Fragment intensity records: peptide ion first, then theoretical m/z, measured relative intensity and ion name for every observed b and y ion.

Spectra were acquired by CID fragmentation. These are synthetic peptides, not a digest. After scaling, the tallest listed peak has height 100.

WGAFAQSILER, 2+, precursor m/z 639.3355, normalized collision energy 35
'244.11': 22 <b2>
'304.16': 17 <y2>
'315.15': 47 <b3>
'408.73': 1 <y7²⁺>
'417.25': 53 <y3>
'462.21': 20 <b4>
'482.27': 1 <y8²⁺>
'517.79': 8 <y9²⁺>
'530.33': 19 <y4>
'533.25': 25 <b5>
'546.30': 1 <y10²⁺>
'617.36': 64 <y5>
'661.31': 14 <b6>
'745.42': 76 <y6>
'748.34': 5 <b7>
'816.46': 100 <y7>
'861.43': 9 <b8>
'963.53': 76 <y8>
'974.51': 8 <b9>
'1034.56': 28 <y9>
'1091.58': 19 <y10>
'1103.55': 6 <b10>

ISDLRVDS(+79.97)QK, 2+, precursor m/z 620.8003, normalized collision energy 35
'201.12': 8 <b2>
'275.17': 18 <y2>
'316.15': 12 <b3>
'328.64': 3 <y5²⁺>
'342.71': 3 <b6²⁺>
'400.22': 5 <b7²⁺>
'406.69': 9 <y6²⁺>
'429.23': 9 <b4>
'442.17': 52 <y3>
'463.23': 100 <y7²⁺>
'483.72': 2 <b8²⁺>
'520.74': 26 <y8²⁺>
'547.75': 9 <b9²⁺>
'557.20': 41 <y4>
'564.26': 38 <y9²⁺>
'585.34': 44 <b5>
'656.27': 18 <y5>
'684.40': 25 <b6>
'799.43': 95 <b7>
'812.37': 15 <y6>
'925.45': 15 <y7>
'966.43': 4 <b8>
'1040.48': 8 <y8>
'1094.49': 8 <b9>
'1127.51': 2 <y9>

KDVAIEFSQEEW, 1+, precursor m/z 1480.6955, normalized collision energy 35
'527.32': 5 <b5>
'656.36': 12 <b6>
'803.43': 17 <b7>
'825.34': 2 <y6>
'890.46': 11 <b8>
'954.38': 3 <y7>
'1018.52': 20 <b9>
'1067.47': 3 <y8>
'1147.56': 47 <b10>
'1237.57': 2 <y10>
'1276.61': 100 <b11>

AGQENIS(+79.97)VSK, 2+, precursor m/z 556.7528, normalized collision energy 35
'234.14': 28 <y2>
'257.12': 9 <b3>
'333.21': 9 <y3>
'386.17': 18 <b4>
'428.69': 5 <y7²⁺>
'492.72': 27 <y8²⁺>
'500.21': 100 <b5>
'521.23': 15 <y9²⁺>
'613.29': 40 <y5>
'727.34': 29 <y6>
'780.29': 1 <b7>
'856.38': 22 <y7>
'879.36': 3 <b8>
'966.39': 4 <b9>

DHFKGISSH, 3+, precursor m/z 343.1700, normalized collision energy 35
'156.08': 53 <y1>
'243.11': 7 <y2>
'250.63': 7 <y5²⁺>
'253.09': 80 <b2>
'264.63': 20 <b4²⁺>
'293.14': 20 <b5²⁺>
'314.67': 13 <y6²⁺>
'330.14': 100 <y3>
'388.21': 100 <y7²⁺>
'393.20': 13 <b7²⁺>
'400.16': 27 <b3>
'436.72': 20 <b8²⁺>
'443.22': 13 <y4>
'456.74': 13 <y8²⁺>
'500.25': 53 <y5>
'528.26': 13 <b4>

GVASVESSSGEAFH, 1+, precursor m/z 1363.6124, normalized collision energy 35
'414.23': 2 <b5>
'503.22': 4 <y4>
'543.28': 9 <b6>
'560.25': 40 <y5>
'630.31': 23 <b7>
'647.28': 56 <y6>
'717.34': 8 <b8>
'734.31': 40 <y7>
'804.37': 7 <b9>
'821.34': 96 <y8>
'861.39': 7 <b10>
'950.39': 44 <y9>
'990.44': 36 <b11>
'1049.45': 23 <y10>
'1061.47': 34 <b12>
'1136.49': 60 <y11>
'1207.52': 68 <y12>
'1208.54': 100 <b13>
'1306.59': 6 <y13>

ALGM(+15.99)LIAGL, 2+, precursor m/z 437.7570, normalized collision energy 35
'132.10': 12 <y1>
'185.13': 2 <b2>
'189.12': 25 <y2>
'242.15': 12 <b3>
'260.16': 59 <y3>
'373.24': 29 <y4>
'389.19': 13 <b4>
'486.33': 16 <y5>
'502.27': 24 <b5>
'615.35': 100 <b6>
'633.36': 13 <y6>
'686.39': 40 <b7>
'690.39': 2 <y7>
'743.41': 34 <b8>

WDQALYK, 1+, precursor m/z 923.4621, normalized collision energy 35
'302.11': 10 <b2>
'310.18': 10 <y2>
'423.26': 26 <y3>
'430.17': 23 <b3>
'494.30': 20 <y4>
'501.21': 25 <b4>
'614.29': 48 <b5>
'622.36': 100 <y5>
'737.38': 7 <y6>
'777.36': 44 <b6>